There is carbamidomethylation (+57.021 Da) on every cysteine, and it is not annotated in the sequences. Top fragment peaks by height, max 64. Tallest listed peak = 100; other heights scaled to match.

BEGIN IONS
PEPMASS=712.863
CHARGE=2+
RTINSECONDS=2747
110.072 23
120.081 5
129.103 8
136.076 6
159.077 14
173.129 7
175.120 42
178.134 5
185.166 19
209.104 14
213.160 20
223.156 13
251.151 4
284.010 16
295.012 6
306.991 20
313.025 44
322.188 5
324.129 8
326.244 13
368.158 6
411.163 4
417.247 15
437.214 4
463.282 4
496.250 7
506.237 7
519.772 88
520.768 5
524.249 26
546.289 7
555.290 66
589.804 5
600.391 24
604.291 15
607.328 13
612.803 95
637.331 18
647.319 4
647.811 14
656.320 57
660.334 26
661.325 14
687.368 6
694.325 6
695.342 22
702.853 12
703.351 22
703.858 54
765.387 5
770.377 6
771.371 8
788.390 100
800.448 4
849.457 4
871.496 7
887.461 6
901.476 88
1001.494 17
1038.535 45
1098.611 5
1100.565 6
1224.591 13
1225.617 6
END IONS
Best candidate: LSN[Deamidated]AHIQNELER - 0.99
Modifications: deamidation on N3
Intensity explained: 71%
Source protein: DNA-directed RNA polymerase II subunit RPB1 (POLR2A, P24928)
Residues: 943-954
Interpreted peaks:
175.120: y1
417.247: y3
546.289: y4
660.334: y5
788.390: y6
901.476: y7
1038.535: y8
519.772: y8²⁺
555.290: y9²⁺
1224.591: y10
612.803: y10²⁺
656.320: y11²⁺
524.249: b5
637.331: b6
765.387: b7
770.377: y6-H2O
771.371: y6-NH3
604.291: y10-NH3²⁺
647.319: y11-H2O²⁺
647.811: y11-NH3²⁺
506.237: b5-H2O
173.129: a2
496.250: a5
703.858: parent-H2O²⁺
209.104: int AH
223.156: int HI-CO
251.151: int HI
322.188: int AHI
324.129: int N[Deamidated]AH
411.163: int SN[Deamidated]AH
437.214: int N[Deamidated]AHI
110.072: immonium H

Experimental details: Species: Homo sapiens. MS2 fragmentation method: HCD.